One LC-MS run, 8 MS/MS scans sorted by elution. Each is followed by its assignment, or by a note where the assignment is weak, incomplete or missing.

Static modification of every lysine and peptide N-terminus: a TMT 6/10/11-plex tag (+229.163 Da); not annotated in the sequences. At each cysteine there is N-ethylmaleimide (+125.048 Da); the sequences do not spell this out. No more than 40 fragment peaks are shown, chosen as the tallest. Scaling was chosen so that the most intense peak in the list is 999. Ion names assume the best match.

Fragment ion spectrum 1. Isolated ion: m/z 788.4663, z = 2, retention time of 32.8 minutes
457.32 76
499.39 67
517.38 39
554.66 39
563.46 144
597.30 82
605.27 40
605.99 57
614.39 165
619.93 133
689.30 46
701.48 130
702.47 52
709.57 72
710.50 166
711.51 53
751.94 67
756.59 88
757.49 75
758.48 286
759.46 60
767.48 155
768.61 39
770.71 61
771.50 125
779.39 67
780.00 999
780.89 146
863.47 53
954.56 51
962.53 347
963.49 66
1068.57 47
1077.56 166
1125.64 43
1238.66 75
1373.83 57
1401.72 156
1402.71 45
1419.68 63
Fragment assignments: 499.39 b2, 563.46 b9²⁺, 597.30 b3-NH3, 605.27 y5-NH3, 614.39 b3, 619.93 b10²⁺, 701.48 b11²⁺, 756.59 a5, 767.48 b5-NH3, 768.61 b5-NH3+i, 779.39 parent-H2O²⁺, 863.47 y8, 954.56 b7, 962.53 y9, 963.49 y9+i, 1068.57 b8, 1077.56 y10, 1125.64 b9, 1238.66 b10, 1373.83 a11, 1401.72 b11, 1402.71 b11+i
Best hit: LRDVAAVNGLYR
Posterior probability: 99%
Next best: nothing close
Monoisotopic mass: 1574.9096 Da

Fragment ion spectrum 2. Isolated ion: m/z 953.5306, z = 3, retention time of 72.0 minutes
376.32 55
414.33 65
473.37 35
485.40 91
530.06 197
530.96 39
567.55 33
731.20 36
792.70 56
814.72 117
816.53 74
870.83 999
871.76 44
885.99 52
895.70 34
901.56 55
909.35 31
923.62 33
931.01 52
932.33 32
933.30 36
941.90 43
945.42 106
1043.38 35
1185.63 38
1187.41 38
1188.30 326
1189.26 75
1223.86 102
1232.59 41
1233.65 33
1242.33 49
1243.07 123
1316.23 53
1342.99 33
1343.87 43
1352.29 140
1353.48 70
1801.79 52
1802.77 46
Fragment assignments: 376.32 y1, 414.33 b2, 485.40 b3, 530.06 y5²⁺, 731.20 y9²⁺, 814.72 a6, 909.35 y11²⁺, 945.42 y4, 1242.33 b18²⁺
Best hit: AIAPPYSLCQTGEDLPKDK
Posterior probability: 90%
Next best: nothing close
Monoisotopic mass: 2857.5504 Da

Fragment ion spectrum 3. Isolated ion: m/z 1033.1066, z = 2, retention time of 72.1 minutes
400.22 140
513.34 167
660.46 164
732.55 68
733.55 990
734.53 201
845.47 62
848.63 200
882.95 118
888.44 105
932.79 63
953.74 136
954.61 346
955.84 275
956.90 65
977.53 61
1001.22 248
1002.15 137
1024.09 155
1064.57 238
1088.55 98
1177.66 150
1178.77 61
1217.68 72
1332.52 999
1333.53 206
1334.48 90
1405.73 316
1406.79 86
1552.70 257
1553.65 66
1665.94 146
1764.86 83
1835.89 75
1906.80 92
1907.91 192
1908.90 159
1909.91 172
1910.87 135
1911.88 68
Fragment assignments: 400.22 b2, 513.34 b3, 660.46 b4, 733.55 y2, 734.53 y2+i, 845.47 b10²⁺, 848.63 y3, 882.95 y10²⁺, 888.44 b5, 977.53 y4, 1024.09 parent-H2O²⁺, 1064.57 y5, 1088.55 b7, 1177.66 y6, 1178.77 y6+i, 1217.68 b8, 1332.52 b9, 1333.53 b9+i, 1405.73 y7, 1406.79 y7+i, 1552.70 y8, 1553.65 y8+i, 1665.94 y9, 1764.86 y10
Best hit: AVLFCLSEDKK
Posterior probability: 99%
Next best: nothing close
Monoisotopic mass: 2064.1898 Da

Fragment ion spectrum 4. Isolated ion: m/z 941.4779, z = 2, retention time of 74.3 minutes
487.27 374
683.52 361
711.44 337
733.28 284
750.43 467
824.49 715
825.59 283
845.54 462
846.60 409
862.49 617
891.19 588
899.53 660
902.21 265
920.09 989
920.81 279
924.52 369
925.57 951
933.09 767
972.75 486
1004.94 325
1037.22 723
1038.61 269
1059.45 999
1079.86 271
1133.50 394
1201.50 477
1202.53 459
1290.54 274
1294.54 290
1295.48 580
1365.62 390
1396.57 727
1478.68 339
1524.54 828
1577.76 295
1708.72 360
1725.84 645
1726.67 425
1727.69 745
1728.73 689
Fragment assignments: 487.27 b2, 845.54 b6, 1037.22 y7, 1201.50 b8, 1294.54 y10
Best hit: EQTGSICQYLVMR
Posterior probability: 90%
Next best: nothing close
Monoisotopic mass: 1880.9327 Da

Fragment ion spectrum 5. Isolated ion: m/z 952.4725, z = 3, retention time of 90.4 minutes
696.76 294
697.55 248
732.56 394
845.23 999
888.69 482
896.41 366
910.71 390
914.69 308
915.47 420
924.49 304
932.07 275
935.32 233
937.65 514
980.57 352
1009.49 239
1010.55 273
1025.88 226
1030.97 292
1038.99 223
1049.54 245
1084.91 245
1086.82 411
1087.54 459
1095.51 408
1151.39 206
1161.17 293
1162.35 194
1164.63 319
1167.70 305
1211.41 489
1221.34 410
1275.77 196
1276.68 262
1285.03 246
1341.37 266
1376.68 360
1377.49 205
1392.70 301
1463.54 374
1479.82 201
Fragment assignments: 696.76 y12²⁺, 732.56 b11²⁺, 888.69 b14²⁺, 896.41 y7, 980.57 b16²⁺, 1009.49 y8, 1030.97 b17²⁺, 1095.51 b18²⁺, 1211.41 b20²⁺, 1275.77 b21-H2O²⁺, 1285.03 y22²⁺ or b21²⁺, 1341.37 b22²⁺, 1376.68 b10, 1377.49 b10+i, 1392.70 y12, 1463.54 b11, 1479.82 y13
Best hit: GSQFTYGDYQSPNTAITQMTFLR
Posterior probability: 60%
Next best: none of these [40%]

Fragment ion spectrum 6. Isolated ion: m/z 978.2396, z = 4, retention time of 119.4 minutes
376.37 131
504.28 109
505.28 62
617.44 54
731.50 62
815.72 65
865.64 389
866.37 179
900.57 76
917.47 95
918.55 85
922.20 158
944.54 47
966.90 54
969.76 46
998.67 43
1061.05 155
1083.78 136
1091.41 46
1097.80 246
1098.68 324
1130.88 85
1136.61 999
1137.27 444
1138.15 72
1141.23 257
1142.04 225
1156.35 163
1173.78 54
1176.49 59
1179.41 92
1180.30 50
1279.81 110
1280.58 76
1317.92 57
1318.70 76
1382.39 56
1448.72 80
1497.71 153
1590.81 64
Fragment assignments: 376.37 y1, 504.28 y2, 617.44 y3, 815.72 y13²⁺, 865.64 b11²⁺, 917.47 y6, 998.67 y7-H2O, 1091.41 y20²⁺, 1097.80 b17²⁺, 1141.23 b18²⁺, 1176.49 b7, 1317.92 b22²⁺, 1382.39 b23²⁺
Best hit: FCDDILDSYFRPGPGGVSPAGQEMVDANLQK
Posterior probability: 90%
Next best: nothing close
Monoisotopic mass: 3908.9119 Da

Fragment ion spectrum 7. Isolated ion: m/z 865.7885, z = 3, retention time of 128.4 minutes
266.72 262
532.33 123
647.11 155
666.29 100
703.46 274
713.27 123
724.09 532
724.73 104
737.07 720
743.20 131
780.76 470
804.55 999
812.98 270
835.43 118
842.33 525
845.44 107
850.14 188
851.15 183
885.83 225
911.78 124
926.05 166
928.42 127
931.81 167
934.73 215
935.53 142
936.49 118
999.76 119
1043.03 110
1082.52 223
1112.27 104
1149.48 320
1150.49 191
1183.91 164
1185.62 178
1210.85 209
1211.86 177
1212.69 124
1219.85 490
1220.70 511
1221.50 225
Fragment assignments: 266.72 y2²⁺, 532.33 y2, 647.11 y3, 724.09 y9²⁺, 850.14 b5, 1149.48 b8, 1150.49 b8+i, 1210.85 b16²⁺
Best hit: SGTFCLADTCLLLMDKR
Posterior probability: 90%
Next best: nothing close
Monoisotopic mass: 2594.3312 Da

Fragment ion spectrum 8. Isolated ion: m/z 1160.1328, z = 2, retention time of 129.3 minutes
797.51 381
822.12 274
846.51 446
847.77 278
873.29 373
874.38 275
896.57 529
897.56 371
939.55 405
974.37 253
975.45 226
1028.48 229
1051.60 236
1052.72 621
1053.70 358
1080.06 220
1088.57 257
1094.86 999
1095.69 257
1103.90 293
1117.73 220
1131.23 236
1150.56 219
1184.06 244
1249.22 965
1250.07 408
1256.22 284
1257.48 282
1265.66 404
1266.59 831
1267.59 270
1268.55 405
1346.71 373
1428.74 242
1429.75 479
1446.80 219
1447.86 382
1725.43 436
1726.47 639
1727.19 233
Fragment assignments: 822.12 b14²⁺, 873.29 y7, 939.55 b7, 974.37 y8, 1052.72 b8, 1053.70 b8+i, 1428.74 b12-H2O, 1446.80 b12
Best hit: DLGPTLLIHGVTPVTCTDL
Posterior probability: 90%
Next best: nothing close
Monoisotopic mass: 2318.2395 Da

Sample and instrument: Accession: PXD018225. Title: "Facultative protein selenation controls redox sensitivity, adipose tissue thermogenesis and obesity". The biological material was derived from Mus musculus. Enzyme: trypsin. Acquisition: CID on LTQ Orbitrap Velos. Low-resolution MS/MS; allow 0.5 m/z on fragment masses.